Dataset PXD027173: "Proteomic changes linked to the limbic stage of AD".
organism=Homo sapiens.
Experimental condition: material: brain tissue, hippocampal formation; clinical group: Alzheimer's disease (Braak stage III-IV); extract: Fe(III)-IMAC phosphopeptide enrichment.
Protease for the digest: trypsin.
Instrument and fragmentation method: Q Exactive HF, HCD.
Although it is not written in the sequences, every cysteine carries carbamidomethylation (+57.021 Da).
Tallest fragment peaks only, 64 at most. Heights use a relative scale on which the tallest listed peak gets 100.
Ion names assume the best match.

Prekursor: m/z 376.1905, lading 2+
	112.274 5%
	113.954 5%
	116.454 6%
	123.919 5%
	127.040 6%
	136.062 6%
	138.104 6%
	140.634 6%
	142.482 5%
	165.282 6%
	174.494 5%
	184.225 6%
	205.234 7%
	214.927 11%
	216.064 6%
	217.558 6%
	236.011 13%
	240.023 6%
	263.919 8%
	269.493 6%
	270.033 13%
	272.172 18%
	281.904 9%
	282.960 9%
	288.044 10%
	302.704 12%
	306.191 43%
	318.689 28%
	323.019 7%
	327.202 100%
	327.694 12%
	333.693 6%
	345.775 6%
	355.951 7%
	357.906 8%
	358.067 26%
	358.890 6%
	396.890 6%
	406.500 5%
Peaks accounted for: 272.17 = y2
Call: SASSFPR (tentative, 60%) / another sequence or form (tentative, 40%)
Measured neutral mass: 750.366 Da